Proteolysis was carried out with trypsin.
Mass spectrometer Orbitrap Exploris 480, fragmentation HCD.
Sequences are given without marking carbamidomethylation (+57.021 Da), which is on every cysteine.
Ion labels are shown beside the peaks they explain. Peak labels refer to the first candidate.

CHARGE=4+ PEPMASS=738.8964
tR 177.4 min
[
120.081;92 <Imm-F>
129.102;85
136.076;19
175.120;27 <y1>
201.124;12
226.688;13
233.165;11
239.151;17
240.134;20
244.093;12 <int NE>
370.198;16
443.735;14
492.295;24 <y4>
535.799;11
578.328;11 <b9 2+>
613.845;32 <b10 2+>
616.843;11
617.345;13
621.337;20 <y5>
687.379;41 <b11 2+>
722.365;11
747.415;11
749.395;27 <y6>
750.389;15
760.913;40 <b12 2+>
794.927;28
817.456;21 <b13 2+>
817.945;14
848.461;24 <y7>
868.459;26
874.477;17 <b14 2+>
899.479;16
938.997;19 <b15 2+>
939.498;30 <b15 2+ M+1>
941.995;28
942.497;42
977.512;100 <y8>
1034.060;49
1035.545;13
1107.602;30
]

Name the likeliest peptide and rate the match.
RKQPFTHFLAFFLNEVEVQEGFLR
Certainty: 98%

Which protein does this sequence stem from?
Activating signal cointegrator 1 complex subunit 1 (ASCC1, Q8N9N2), residues 157 to 180.

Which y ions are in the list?
y1, y4, y5, y6, y7 and y8.